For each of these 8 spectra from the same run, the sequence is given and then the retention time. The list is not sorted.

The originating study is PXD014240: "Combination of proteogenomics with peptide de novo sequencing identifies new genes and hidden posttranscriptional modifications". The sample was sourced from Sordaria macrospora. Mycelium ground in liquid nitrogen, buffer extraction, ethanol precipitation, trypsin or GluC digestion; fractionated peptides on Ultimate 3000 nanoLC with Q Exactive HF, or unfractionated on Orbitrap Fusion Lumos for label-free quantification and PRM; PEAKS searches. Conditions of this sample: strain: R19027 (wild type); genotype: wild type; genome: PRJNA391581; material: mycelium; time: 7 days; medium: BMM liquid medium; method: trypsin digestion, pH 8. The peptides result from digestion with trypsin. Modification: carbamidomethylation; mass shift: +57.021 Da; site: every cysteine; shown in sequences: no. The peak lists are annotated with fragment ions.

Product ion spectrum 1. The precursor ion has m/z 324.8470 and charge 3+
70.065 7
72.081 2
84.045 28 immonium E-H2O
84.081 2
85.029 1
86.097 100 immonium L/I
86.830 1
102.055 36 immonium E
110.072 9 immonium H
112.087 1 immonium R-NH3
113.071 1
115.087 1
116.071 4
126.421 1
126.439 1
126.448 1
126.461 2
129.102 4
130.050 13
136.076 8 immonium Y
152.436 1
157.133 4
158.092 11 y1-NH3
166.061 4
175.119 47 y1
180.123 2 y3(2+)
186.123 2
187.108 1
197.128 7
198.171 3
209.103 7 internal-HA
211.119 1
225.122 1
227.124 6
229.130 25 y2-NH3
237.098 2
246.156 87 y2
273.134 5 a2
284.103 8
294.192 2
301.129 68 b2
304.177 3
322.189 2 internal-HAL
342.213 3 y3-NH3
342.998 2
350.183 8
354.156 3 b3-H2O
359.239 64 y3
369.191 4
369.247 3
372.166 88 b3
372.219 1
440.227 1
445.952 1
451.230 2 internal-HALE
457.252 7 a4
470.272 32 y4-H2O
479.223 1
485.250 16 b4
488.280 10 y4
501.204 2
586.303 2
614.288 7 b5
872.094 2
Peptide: YHALELAR
Conf.: confident
Recorded at 18.5 min

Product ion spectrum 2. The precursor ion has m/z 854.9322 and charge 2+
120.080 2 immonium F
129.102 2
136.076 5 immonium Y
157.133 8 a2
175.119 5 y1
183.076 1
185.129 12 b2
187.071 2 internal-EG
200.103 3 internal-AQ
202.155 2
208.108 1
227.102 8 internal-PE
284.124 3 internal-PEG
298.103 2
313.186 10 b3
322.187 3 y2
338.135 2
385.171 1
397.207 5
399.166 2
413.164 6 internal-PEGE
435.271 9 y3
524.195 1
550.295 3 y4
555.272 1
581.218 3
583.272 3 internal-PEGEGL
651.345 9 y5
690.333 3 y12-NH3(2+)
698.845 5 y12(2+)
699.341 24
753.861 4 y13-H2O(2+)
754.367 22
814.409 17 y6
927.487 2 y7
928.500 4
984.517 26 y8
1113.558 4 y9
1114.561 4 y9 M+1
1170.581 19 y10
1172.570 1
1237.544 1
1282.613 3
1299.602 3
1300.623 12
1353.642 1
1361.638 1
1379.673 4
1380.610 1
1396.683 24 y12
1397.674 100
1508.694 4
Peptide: IAQPEGEGLYTDIFR
Conf.: confident
Recorded at 68.0 min

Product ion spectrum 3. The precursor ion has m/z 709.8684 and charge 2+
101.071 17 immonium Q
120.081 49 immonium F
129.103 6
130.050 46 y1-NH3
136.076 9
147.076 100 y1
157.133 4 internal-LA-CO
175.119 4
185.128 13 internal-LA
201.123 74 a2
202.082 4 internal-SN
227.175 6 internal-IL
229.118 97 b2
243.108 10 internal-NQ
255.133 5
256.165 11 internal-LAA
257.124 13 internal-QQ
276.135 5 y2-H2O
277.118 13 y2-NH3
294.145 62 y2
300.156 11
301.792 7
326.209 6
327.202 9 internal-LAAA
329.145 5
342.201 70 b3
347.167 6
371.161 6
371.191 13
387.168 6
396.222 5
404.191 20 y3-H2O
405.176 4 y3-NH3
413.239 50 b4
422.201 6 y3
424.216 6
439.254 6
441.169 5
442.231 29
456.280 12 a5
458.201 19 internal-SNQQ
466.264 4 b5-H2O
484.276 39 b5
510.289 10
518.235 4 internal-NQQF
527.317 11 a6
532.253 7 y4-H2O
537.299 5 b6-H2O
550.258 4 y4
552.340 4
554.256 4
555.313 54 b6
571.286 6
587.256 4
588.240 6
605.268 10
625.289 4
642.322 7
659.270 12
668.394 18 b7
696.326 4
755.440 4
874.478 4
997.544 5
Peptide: DILAAALSNQQFQ
Conf.: confident
Recorded at 87.4 min

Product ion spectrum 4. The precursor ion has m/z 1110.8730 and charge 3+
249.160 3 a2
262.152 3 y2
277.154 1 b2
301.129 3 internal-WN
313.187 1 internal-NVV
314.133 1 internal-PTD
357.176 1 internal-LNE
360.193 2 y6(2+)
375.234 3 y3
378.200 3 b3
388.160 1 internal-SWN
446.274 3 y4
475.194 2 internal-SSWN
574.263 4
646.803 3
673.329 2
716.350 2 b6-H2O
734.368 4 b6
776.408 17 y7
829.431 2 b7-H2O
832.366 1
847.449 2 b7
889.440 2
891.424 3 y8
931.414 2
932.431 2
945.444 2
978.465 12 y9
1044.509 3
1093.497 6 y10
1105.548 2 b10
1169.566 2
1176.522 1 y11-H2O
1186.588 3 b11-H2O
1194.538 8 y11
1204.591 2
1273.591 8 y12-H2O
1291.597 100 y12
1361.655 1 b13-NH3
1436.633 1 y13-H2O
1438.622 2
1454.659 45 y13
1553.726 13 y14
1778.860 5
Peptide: LYTLNELGNSVSSWNVVYPTDSN(+0.98)GCLALSR
Conf.: confident
Recorded at 94.5 min

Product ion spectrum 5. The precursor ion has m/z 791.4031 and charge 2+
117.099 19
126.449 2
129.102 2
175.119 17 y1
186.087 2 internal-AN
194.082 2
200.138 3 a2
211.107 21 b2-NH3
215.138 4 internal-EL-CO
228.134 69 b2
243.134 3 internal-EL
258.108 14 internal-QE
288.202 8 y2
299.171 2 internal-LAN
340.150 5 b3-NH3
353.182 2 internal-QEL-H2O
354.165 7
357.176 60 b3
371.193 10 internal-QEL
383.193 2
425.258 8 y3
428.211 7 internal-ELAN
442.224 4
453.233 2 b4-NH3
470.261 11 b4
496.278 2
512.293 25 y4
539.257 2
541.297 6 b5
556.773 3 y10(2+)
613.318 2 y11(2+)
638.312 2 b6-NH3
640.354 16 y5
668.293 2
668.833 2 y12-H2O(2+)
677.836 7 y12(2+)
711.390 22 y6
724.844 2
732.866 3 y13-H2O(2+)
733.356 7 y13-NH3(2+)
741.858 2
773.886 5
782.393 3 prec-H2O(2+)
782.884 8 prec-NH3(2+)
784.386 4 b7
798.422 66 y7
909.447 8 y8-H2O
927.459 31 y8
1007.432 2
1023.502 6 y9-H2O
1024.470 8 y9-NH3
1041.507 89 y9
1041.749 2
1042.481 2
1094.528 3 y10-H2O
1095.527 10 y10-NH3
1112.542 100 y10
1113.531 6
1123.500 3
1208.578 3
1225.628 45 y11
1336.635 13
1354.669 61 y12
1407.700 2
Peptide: VQELANESAQSHIR
Conf.: confident
Recorded at 14.9 min

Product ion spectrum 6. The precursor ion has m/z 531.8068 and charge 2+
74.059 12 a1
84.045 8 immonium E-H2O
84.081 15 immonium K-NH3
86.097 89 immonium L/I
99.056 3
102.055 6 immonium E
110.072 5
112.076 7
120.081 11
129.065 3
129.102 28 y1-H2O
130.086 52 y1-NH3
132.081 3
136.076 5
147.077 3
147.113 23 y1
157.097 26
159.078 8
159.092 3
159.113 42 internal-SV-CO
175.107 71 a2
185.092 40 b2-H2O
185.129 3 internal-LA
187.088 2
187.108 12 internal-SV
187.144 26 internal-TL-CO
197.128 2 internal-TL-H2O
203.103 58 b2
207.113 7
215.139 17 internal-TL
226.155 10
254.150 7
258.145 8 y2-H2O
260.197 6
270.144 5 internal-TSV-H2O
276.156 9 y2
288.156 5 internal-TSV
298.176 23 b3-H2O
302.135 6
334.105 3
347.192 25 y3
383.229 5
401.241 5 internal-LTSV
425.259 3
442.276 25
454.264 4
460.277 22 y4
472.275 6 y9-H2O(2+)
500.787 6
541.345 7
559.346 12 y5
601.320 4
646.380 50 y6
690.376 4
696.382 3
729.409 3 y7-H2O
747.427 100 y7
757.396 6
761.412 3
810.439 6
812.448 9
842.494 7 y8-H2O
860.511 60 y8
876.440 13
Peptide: TTLTSVLAEK
Conf.: confident
Recorded at 39.5 min

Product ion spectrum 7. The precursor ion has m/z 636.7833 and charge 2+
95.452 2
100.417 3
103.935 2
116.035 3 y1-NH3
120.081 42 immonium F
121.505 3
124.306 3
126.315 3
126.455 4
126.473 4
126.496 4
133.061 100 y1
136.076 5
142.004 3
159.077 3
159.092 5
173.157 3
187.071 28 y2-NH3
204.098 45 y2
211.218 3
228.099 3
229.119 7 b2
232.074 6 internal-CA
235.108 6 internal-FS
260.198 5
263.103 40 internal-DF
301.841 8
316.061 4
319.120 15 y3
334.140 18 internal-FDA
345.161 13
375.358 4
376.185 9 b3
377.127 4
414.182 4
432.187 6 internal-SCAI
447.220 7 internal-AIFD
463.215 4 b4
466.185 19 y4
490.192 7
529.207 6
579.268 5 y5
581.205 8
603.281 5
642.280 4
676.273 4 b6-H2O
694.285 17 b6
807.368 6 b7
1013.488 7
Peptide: LDFSCAIFDAN
Conf.: confident
Recorded at 85.1 min

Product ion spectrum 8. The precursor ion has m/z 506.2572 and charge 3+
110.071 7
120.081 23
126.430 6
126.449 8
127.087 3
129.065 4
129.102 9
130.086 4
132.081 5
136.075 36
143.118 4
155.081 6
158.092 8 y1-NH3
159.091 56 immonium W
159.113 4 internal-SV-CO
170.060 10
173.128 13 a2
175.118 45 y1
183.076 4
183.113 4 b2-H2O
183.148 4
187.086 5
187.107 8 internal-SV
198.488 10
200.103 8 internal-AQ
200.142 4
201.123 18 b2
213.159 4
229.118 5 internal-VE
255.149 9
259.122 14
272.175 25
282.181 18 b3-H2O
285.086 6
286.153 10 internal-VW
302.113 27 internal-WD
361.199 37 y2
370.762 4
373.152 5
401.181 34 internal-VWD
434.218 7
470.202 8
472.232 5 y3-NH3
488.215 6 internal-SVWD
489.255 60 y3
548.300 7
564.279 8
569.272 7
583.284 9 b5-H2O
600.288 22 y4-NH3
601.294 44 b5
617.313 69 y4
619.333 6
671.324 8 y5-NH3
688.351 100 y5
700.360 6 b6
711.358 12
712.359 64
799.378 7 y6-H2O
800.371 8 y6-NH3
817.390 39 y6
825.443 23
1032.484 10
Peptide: LSVWDVEAQQWR
Conf.: confident
Recorded at 68.9 min